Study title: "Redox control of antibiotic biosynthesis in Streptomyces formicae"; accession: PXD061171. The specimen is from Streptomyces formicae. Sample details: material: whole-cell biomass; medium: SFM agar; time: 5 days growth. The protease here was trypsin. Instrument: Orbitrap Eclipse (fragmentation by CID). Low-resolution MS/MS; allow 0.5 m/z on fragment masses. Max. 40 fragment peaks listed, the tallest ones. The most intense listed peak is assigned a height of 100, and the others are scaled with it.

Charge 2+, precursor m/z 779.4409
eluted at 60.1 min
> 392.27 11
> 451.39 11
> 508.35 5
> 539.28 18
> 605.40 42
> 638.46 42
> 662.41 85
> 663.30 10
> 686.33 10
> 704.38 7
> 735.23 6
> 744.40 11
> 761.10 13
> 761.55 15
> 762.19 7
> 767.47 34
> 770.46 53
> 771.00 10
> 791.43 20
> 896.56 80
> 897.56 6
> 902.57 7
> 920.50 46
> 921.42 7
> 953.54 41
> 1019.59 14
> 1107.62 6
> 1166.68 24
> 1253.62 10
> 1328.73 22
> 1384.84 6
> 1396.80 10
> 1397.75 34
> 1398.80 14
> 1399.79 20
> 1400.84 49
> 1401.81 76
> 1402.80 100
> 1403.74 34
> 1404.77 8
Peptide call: [+304.2071]-SFVEEGPGK[+304.2071], probability 0.99
Mods: a TMTpro tag on the N-terminus and a TMTpro tag on K9; Molecular formula: C58[13C]14H114N12[15N]4O21; Theoretical neutral mass: 1556.8696 Da; Mass error: -1.5 ppm; Share of listed intensity explained: 55%; Observed mass: 1556.867 Da; Residues the ladder does not order: none
Peak assignments:
392.27 → b1
451.39 → y1
508.35 → y2
539.28 → b2
605.40 → y3
638.46 → b3
662.41 → y4
663.30 → y4 13C
767.47 → b4
770.46 → precursor-18^2+
791.43 → y5
896.56 → b5
897.56 → b5 13C
902.57 → y6-18
920.50 → y6
921.42 → y6 13C
953.54 → b6
1019.59 → y7
1107.62 → b8
1166.68 → y8